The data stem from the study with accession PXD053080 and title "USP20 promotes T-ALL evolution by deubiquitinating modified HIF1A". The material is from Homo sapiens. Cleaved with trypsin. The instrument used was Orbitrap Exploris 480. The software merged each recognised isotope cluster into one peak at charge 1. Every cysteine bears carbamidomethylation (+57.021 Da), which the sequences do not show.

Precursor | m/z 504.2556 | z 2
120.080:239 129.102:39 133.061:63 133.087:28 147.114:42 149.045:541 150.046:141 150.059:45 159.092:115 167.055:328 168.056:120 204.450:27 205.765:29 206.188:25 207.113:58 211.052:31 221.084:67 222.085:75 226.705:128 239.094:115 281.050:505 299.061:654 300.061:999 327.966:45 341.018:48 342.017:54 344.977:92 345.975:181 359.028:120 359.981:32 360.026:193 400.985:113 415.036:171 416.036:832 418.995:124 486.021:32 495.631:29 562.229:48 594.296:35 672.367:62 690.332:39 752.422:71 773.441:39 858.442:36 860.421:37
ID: FGIKPEWM - 0.80; else something unlisted - 0.20
Neutral mass: 1006.497 Da
Assigned peaks: immonium F (120.080) | y1 (150.059) | immonium W (159.092) | y4 (562.229) | b6 (672.367) | y5 (690.332) | b7 (858.442) | y7 (860.421)